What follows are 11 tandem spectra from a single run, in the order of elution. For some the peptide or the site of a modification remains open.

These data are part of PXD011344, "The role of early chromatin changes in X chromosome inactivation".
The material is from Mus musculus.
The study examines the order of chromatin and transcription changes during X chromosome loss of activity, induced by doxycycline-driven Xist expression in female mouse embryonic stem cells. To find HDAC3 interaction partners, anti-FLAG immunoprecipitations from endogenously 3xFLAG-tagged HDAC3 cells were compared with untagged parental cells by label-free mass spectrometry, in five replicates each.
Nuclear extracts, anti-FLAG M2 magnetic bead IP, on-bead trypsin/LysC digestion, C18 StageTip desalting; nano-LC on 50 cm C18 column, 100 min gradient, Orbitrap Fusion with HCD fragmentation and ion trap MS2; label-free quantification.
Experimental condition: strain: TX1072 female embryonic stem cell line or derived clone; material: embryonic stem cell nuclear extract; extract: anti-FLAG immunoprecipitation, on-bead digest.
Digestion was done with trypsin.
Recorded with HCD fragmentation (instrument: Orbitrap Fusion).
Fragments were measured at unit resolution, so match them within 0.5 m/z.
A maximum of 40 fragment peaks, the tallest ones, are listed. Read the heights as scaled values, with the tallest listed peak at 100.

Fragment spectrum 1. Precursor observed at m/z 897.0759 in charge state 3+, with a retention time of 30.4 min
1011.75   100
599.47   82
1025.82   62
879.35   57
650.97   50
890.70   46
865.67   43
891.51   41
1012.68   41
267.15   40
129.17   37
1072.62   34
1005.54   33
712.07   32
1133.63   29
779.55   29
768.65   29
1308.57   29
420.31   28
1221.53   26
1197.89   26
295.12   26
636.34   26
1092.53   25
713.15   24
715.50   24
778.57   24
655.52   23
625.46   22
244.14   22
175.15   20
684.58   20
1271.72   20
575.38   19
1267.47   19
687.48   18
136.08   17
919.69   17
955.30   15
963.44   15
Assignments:
| m/z | ion |
|---|---|
| 175.15 | y1 |
| 1005.54 | y9 |
| 1092.53 | y10 |
| 1221.53 | y11 |
| 1308.57 | y12 |
| 963.44 | y18^2 |
| 1011.75 | y19^2 |
| 1197.89 | y22^2 |
| 295.12 | b2 |
| 1267.47 | b11 |
| 625.46 | b11-18^2 |
| 267.15 | a2 |
| 136.08 | immonium Y |
Candidate: MYEDKPLSSESLSESDCGEVQAKR at M+1
ID confidence: 0.90
Alternatives: n/a
Bond coverage: 9 of 23
Protein match: Protein FAM133B (Fam133b, Q9CVI2)
Observed mass: 2688.206 Da (M+1 peak)
Order not shown by the fragments: M1-Y2, E3-K5, L7-S11, D16-K23

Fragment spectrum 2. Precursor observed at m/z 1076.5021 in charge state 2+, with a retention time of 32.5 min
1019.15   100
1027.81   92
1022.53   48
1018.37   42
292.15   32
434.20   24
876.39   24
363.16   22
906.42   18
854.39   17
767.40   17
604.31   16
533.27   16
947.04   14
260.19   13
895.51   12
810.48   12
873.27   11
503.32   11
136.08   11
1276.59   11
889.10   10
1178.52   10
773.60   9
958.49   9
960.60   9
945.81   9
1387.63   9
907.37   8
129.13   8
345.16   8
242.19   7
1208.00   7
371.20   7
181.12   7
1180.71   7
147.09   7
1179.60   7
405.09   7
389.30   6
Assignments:
| m/z | ion |
|---|---|
| 147.09 | y1 |
| 260.19 | y2 |
| 389.30 | y3 |
| 503.32 | y4 |
| 604.31 | y5 |
| 767.40 | y6 |
| 854.39 | y7 |
| 1022.53 | y9 |
| 1276.59 | y11 |
| 810.48 | y14^2 |
| 895.51 | y16^2 |
| 292.15 | b2 |
| 363.16 | b3 |
| 434.20 | b4 |
| 533.27 | b5 |
| 876.39 | b8 |
| 947.04 | b17^2 |
| 129.13 | y1-18 |
| 242.19 | y2-18 |
| 371.20 | y3-18 |
| 1178.52 | y11-98 |
| 1387.63 | y12-17 |
| 345.16 | b3-18 |
| 1027.81 | prec-98^2 |
| 1179.60 | y11-98 13C |
Candidate: YQAAVSKQSS(ph)PASYTNELK
ID confidence: 0.80
Alternatives: YQAAVSKQS(ph)SPASYTNELK, 0.20
The doubt is over which residue is modified.
Protein match: LIM domain and actin-binding protein 1 (Lima1, Q9ERG0)
Observed mass: 2150.990 Da

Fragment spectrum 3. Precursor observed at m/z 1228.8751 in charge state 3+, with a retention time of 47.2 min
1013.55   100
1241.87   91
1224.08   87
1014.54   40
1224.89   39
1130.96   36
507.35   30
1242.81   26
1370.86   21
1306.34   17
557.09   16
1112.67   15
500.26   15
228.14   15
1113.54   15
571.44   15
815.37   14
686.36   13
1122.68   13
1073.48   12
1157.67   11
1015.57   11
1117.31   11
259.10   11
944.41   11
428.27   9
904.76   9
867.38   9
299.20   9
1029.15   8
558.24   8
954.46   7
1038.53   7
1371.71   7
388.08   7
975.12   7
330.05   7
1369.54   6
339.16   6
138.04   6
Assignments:
| m/z | ion |
|---|---|
| 138.04 | y2^2 |
| 500.26 | y4 |
| 571.44 | y5 |
| 1013.55 | y9 |
| 507.35 | y9^2 |
| 1112.67 | y10 |
| 1029.15 | y18^2 |
| 1157.67 | y21^2 |
| 1241.87 | y23^2 |
| 1306.34 | y24^2 |
| 1370.86 | y25^2 |
| 228.14 | b3 |
| 299.20 | b4 |
| 428.27 | b5 |
| 944.41 | b9 |
| 1073.48 | b10 |
| 557.09 | y10^2 or b6 |
| 686.36 | y6 or b7 |
| 815.37 | b8 or y7 |
| 1014.54 | y9 13C |
Candidate: GAVAEEEEEEEPAAGEDEELEEEAVPTEDAPQKK at M+1
ID confidence: 0.90
Alternatives: n/a
Bond coverage: 13 of 33
Protein match: Small subunit processome component 20 homolog (Utp20, Q5XG71)
Observed mass: 3683.603 Da (M+1 peak)
Order not shown by the fragments: G1-V3, P12-A13, A14-E16, D17-A24, P26-D29, P31-Q32

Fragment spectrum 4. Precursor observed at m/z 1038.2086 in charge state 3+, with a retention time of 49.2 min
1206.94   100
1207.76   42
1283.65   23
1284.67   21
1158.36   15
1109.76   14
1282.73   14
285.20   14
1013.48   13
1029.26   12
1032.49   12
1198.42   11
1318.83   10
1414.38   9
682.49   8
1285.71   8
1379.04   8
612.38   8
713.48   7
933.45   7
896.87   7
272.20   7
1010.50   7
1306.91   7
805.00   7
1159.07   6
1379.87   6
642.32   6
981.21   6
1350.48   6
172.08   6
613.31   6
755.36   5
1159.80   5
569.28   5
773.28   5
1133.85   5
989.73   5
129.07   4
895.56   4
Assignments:
| m/z | ion |
|---|---|
| 713.48 | y7 |
| 1109.76 | y20^2 |
| 1158.36 | y21^2 |
| 1206.94 | y22^2 |
| 805.00 | y22^3 |
| 1306.91 | y24^2 |
| 1350.48 | y25^2 |
| 1379.04 | y26^2 |
| 1414.38 | y27^2 |
| 981.21 | y28^3 |
| 172.08 | b2 |
| 285.20 | b3 |
| 129.07 | y1-18 |
| 569.28 | b7-18 |
| 682.49 | b8-18 |
| 1133.85 | b22-18^2 |
Candidate: NGIAGSSLPPPPIKHNMDIGTWDNKGPVAK at M+1
ID confidence: 0.90
Alternatives: n/a
Bond coverage: 9 of 29
Protein match: YTH domain-containing family protein 2 (Ythdf2, Q91YT7)
Observed mass: 3111.604 Da (M+1 peak)
Order not shown by the fragments: N1-G2, S7-L8, P11-D23, N24-K30

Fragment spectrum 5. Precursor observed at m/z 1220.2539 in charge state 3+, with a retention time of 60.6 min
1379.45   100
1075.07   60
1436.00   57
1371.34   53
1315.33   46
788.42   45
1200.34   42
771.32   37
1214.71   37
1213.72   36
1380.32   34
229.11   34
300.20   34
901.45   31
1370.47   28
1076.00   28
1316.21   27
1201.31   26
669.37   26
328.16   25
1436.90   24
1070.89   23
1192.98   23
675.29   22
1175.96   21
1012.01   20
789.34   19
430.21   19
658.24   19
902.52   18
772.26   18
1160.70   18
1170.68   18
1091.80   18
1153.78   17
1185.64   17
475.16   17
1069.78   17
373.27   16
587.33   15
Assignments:
| m/z | ion |
|---|---|
| 373.27 | y3 |
| 669.37 | y6 |
| 1091.80 | y18^2 |
| 1200.34 | y20^2 |
| 1315.33 | y22^2 |
| 1379.45 | y23^2 |
| 1436.00 | y24^2 |
| 229.11 | b3 |
| 328.16 | b4 |
| 475.16 | b5 |
| 675.29 | b7 |
| 788.42 | b8 |
| 901.45 | b9 |
| 587.33 | b6-17 |
| 658.24 | b7-17 |
| 300.20 | a4 |
| 771.32 | b8-17 or y19^3 |
| 789.34 | b8 13C |
| 902.52 | b9 13C |
Candidate: GGNVFEALIQDDSEEEEEEEENRVLKPAKPEK at M+1
ID confidence: 0.90
Alternatives: n/a
Bond coverage: 11 of 31
Protein match: ATP-binding cassette sub-family F member 1 (Abcf1, Q6P542)
Observed mass: 3657.740 Da (M+1 peak)
Order not shown by the fragments: G1-N3, E6-A7, S13-E14, E15-K26, P27-K29, P30-K32

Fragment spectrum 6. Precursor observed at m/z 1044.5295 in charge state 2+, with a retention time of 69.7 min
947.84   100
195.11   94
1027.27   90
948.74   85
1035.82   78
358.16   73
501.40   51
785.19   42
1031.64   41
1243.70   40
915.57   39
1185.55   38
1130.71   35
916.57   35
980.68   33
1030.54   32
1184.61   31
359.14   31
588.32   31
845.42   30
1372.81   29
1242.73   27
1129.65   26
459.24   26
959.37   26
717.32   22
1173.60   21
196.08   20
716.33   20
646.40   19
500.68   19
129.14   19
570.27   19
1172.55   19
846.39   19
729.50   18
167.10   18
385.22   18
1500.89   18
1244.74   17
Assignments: none made
Candidate: unidentified
Observed mass: 2087.044 Da

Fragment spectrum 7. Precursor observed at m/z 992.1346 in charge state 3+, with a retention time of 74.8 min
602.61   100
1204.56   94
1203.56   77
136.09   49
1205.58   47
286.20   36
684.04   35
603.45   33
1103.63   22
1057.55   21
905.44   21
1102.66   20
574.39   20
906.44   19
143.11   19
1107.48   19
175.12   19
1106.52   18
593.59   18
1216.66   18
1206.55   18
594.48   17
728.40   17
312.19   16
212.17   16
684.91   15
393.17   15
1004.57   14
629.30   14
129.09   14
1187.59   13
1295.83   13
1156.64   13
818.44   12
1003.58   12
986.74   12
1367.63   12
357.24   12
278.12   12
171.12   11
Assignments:
| m/z | ion |
|---|---|
| 175.12 | y1 |
| 312.19 | y2 |
| 574.39 | y4 |
| 818.44 | y6 |
| 905.44 | y7 |
| 1107.48 | y9 |
| 1204.56 | y10 |
| 602.61 | y10^2 |
| 1367.63 | y11 |
| 986.74 | y16^2 |
| 1295.83 | y21^2 |
| 171.12 | b2 |
| 286.20 | b3 |
| 629.30 | b6 |
| 728.40 | b7 |
| 1003.58 | b9 |
| 1102.66 | b10 |
| 143.11 | a2 |
| 357.24 | a4 |
| 136.09 | immonium Y |
| 1205.58 | y10 13C |
Candidate: GLDVEDVKFVINYDYPN(deam)SSEDYVHR
ID confidence: 0.45
Alternatives: GLDVEDVKFVINYDYPNSSEDYVHR at M+1, 0.35
The 1 Da shift has two readings: isotope or deamidation.
Observed mass: 2973.382 Da

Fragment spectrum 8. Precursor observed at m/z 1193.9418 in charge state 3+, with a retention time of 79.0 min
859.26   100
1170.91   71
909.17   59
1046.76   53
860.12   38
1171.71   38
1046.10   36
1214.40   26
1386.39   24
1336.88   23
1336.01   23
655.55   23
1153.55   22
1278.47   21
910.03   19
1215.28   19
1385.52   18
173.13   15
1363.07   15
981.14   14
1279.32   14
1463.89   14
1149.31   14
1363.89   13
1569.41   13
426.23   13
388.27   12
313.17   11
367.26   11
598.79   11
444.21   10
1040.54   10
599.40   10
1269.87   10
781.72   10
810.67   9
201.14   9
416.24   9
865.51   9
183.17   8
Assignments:
| m/z | ion |
|---|---|
| 388.27 | y3 |
| 598.79 | y10^2 |
| 655.55 | y11^2 |
| 859.26 | y16^2 |
| 1170.91 | y23^2 |
| 1214.40 | y24^2 |
| 1278.47 | y25^2 |
| 1336.01 | y26^2 |
| 1385.52 | y27^2 |
| 1046.10 | y31^3 |
| 201.14 | b2 |
| 444.21 | b5 |
| 1336.88 | b14 |
| 313.17 | y2-18 |
| 183.17 | b2-18 |
| 426.23 | b5-18 |
| 173.13 | a2 |
| 416.24 | a5 |
Candidate: SLDGAPIGVVDQSPPGEGSVPGPGVISYTTIQDGRR at M+1
ID confidence: 0.30
Alternatives: SLDGAPIGVVDQSPPGEGSVPGPGVISYTTIQ(deam)DGRR, 0.20; SLDGAPIGVVDQ(deam)SPPGEGSVPGPGVISYTTIQDGRR, 0.20
Observed mass: 3578.804 Da (M+1 peak)

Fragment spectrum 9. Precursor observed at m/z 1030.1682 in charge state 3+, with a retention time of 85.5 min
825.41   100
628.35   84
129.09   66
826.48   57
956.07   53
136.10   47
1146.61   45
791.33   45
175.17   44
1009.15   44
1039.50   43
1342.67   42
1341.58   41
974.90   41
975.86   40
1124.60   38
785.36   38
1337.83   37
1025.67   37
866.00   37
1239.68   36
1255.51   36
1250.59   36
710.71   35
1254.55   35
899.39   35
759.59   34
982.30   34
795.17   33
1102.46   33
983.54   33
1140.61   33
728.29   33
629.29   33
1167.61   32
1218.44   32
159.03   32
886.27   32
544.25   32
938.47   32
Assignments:
| m/z | ion |
|---|---|
| 175.17 | y1 |
| 628.35 | y6 |
| 791.33 | y7 |
| 938.47 | y8 |
| 1039.50 | y9 |
| 1140.61 | y10 |
| 1254.55 | y12 |
| 1341.58 | y13 |
| 728.29 | y14^2 |
| 974.90 | b18^2 |
| 136.10 | immonium Y |
| 629.29 | y6 13C |
| 1342.67 | y13 13C |
Candidate: CDIDIRKDLYANNVLSGGTTM(ox)YPGIADR at M+1
ID confidence: 0.80
Alternatives: CDIDIRKDLYANN(deam)VLSGGTTM(ox)YPGIADR, 0.05
The 1 Da shift has two readings: isotope or deamidation.
Observed mass: 3087.483 Da (M+1 peak)

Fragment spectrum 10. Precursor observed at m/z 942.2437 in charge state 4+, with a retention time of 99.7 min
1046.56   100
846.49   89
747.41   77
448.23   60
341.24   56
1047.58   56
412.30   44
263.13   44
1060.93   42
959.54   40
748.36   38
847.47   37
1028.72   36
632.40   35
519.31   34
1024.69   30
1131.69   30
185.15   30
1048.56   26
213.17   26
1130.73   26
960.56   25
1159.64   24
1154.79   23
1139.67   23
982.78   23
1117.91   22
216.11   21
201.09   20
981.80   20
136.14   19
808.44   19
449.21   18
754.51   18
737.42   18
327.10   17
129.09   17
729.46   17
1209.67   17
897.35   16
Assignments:
| m/z | ion |
|---|---|
| 448.23 | y4 |
| 519.31 | y5 |
| 632.40 | y6 |
| 747.41 | y7 |
| 846.49 | y8 |
| 959.54 | y9 |
| 1046.56 | y10 |
| 1159.64 | y11 |
| 213.17 | b2 |
| 341.24 | b3 |
| 412.30 | b4 |
| 737.42 | b7 |
| 808.44 | b8 |
| 1209.67 | b12 |
| 1139.67 | b21^2 |
| 729.46 | y7-18 |
| 1130.73 | b21-18^2 |
| 185.15 | a2 |
| 449.21 | y4 13C |
| 748.36 | y7 13C |
| 847.47 | y8 13C |
| 960.56 | y9 13C |
| 1047.58 | y10 13C |
Candidate: LVQAPLDADGDNVLQEKEQITISQLSLVDLAGSER at M+1
ID confidence: 0.80
Alternatives: n/a
Observed mass: 3764.946 Da (M+1 peak)

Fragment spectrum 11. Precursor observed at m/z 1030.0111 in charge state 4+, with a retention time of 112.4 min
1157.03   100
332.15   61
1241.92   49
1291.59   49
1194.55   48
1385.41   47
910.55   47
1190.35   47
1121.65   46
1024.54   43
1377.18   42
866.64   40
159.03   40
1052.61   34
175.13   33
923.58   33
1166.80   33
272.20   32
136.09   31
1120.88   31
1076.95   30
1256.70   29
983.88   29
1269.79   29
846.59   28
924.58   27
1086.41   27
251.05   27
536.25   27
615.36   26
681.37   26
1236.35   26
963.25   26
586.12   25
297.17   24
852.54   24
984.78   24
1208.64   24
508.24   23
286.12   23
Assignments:
| m/z | ion |
|---|---|
| 175.13 | y1 |
| 852.54 | y8 |
| 866.64 | y15^2 |
| 1291.59 | y21^2 |
| 1385.41 | y23^2 |
| 1194.55 | y32^3 |
| 1256.70 | y33^3 |
| 251.05 | b2 |
| 536.25 | b4 |
| 963.25 | b9 |
| 1208.64 | y20-18^2 |
| 332.15 | b3-18 |
| 508.24 | a4 |
| 136.09 | immonium Y |
| 159.03 | immonium W |
Candidate: YSVWIGGSILASLSTFQQM(ox)WISKQEYDESGPSIVHR at M+1
ID confidence: 0.75
Alternatives: YSVWIGGSILASLSTFQQM(ox)WISKQ(deam)EYDESGPSIVHR, 0.05
The 1 Da shift has two readings: isotope or deamidation.
Observed mass: 4116.015 Da (M+1 peak)